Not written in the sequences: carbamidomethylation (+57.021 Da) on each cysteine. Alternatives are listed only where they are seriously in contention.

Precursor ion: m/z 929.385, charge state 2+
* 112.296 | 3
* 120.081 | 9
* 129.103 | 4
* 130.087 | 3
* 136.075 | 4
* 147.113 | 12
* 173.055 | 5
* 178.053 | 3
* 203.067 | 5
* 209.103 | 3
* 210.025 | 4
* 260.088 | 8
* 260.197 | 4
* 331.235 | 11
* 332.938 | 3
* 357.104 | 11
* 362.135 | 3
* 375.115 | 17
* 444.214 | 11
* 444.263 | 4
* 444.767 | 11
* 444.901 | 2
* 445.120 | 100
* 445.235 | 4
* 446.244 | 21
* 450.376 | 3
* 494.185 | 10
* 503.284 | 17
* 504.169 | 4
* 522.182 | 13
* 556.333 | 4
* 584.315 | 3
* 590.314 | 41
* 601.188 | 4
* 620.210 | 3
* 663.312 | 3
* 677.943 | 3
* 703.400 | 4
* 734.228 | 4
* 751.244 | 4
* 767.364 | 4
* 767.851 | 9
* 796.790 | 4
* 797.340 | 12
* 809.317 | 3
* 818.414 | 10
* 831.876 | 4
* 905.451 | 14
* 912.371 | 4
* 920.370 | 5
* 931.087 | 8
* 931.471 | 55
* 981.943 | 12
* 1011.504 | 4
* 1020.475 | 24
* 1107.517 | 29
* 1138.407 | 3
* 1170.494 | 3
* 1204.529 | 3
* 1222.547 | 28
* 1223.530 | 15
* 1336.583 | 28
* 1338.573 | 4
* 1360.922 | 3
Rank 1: GDSDFNDSDSDISGDALK (99%)
Modifications: none; Chemical formula: C74H112N20O36; Calculated monoisotopic mass: 1856.7548 Da; Intensity explained: 49%; Cleavages seen: 15 of 17
Fragment assignments:
120.081 → immonium F
129.103 → y1-H2O
130.087 → y1-NH3
147.113 → y1
173.055 → b2
203.067 → int(DS)
260.088 → b3
260.197 → y2
331.235 → y3
357.104 → b4-H2O
375.115 → b4
494.185 → a5
503.284 → y5
504.169 → b5-H2O
522.182 → b5
590.314 → y6
703.400 → y7
734.228 → b7-NH3
751.244 → b7
818.414 → y8
905.451 → y9
920.370 → p-H2O^2
1020.475 → y10
1107.517 → y11
1204.529 → y12-H2O
1222.547 → y12
1336.583 → y13

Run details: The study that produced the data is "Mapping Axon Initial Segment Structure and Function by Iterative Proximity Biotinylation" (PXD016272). Sampled organism(s): Rattus norvegicus. Experimental condition: strain: Sprague-Dawley; material: primary hippocampal neurons; extract: streptavidin pull-down of biotinylated proteins. Enzyme used for proteolysis: trypsin. Fragmentation was carried out by HCD.